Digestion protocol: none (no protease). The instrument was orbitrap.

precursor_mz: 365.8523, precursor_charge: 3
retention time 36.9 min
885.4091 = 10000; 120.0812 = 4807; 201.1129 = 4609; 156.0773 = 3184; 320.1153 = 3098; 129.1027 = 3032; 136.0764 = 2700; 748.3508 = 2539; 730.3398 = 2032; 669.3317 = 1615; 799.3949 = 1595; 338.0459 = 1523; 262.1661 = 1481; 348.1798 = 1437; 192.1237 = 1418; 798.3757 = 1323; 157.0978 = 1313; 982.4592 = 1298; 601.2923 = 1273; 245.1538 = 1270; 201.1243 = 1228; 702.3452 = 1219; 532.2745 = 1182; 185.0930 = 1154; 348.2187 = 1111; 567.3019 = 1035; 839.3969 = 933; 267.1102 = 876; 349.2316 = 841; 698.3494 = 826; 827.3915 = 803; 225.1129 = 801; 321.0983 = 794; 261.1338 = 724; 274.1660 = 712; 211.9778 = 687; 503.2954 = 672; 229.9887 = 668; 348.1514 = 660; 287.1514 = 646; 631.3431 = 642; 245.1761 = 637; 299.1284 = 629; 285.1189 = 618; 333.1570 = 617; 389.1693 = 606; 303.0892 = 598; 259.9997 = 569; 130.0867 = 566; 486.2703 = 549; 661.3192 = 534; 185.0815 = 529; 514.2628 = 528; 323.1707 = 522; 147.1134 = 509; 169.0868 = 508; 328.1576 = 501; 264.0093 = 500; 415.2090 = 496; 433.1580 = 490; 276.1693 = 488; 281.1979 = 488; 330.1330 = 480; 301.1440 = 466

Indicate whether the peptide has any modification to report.
No reportable modification.

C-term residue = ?
Histidine (H).

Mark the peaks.
y1: 156.0773
y2: 285.1189
y5: 669.3317
y6: 798.3757
y7: 885.4091
y8: 982.4592
y8+++: 328.1576
y2-H2O: 267.1102
int(SELR): 486.2703
int(ELRD): 514.2628
int(PSELRD): 698.3494

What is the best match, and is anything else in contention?
LPSELRDEH
P(correct): 0.99
Alternative assignments: nothing close